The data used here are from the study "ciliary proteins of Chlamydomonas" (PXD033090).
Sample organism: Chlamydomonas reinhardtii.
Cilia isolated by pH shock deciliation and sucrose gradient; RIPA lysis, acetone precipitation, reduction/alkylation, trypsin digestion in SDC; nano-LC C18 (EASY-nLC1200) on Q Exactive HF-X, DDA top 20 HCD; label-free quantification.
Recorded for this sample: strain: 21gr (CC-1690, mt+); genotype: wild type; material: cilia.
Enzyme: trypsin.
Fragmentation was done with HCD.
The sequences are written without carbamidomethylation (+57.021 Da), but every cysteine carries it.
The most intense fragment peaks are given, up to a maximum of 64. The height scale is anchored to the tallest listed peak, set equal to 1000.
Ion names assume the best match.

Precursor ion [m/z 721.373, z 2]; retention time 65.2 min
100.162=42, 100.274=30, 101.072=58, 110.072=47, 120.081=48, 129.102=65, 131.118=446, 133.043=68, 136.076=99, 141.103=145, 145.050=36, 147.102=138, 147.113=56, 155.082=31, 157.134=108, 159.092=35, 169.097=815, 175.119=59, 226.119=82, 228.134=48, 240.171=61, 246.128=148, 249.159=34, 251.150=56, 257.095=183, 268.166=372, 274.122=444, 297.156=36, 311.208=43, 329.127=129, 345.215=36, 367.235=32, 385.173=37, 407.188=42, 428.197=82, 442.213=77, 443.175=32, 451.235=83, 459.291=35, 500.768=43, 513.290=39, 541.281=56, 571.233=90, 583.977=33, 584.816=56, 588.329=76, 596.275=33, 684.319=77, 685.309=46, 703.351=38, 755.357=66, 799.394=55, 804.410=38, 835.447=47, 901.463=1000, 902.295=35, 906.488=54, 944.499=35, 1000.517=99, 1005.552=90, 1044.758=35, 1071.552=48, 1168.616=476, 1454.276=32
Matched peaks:
- y1 +K, 147.11
- y4 +QLA, 459.29
- y5 +E, 588.33
- y6 +D, 703.35
- y7 +T, 804.41
- y8 +P, 901.46
- y8^2+, 451.24
- y9 +V, 1000.52
- y9^2+, 500.77
- y10 +A, 1071.55
- y11 +P, 1168.62
- y11^2+, 584.82
- b2 +IC, 274.12
- b4 +PA, 442.21
- b5 +V, 541.28
- y1-H2O, 129.10
- a2, 246.13
- internal PAV, 268.17
- internal CPA, 329.13
- internal CPAV, 428.20
- internal PTDE, 443.18
- internal PTDEQ, 571.23
- internal PTDEQL, 684.32
- Q immonium, 101.07
- C(cam) immonium, 133.04
Proposed sequence: ICPAVPTDEQLAK [99%]
PTMs: only the fixed ones; Molecular formula: C62H104N16O21S; Matched intensity: 53%; Bond coverage: 9 of 12; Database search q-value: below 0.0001; Residues the ladder does not order: I1-C2, Q10-A12